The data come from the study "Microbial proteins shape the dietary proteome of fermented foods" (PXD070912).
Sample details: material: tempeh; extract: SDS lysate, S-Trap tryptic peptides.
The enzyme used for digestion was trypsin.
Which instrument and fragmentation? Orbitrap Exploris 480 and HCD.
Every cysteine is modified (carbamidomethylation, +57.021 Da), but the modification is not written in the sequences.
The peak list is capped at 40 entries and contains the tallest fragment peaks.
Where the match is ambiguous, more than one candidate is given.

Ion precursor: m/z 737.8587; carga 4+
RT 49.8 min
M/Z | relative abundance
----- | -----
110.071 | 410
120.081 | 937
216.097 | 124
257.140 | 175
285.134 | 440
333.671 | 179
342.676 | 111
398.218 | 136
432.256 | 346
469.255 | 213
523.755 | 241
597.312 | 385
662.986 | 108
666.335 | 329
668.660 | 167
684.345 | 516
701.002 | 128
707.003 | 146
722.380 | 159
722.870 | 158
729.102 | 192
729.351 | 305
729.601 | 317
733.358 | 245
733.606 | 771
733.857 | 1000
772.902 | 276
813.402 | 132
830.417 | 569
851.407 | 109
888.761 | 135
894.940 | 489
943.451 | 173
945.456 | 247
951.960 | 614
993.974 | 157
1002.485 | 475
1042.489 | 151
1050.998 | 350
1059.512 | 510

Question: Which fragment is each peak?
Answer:
432.26	y3
722.38	y12++
772.90	y13++
830.42	y14++
894.94	y15++
951.96	y16++
668.66	y17+++
1059.51	y18++
888.76	y23+++
285.13	b2
398.22	b3
469.26	b4
597.31	b5
684.35	b6
342.68	b6++
945.46	b8
523.76	b9++
943.45	y16-NH3++
993.97	y17-NH3++
1051.00	y18-NH3++
666.34	b6-H2O
333.67	b6-H2O++
813.40	b7-H2O
257.14	a2
733.36	prec-H2O++++
733.61	prec-NH3++++
216.10	int QS
110.07	imm(H)
120.08	imm(F)
733.86	prec-NH3++++ iso1

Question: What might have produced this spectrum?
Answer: {"HFLAQSFNTNEDTAEKLRSPDDERK": "99%"}

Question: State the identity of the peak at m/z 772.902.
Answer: m/z 772.902 is identified as y13++, representing the last 13 residues (TAEKLRSPDDERK), charge 2+.

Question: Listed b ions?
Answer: b2, b3, b4, b5, b6, b8 and b9.

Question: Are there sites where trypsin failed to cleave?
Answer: 3 left uncut: after K16, R18 and R24.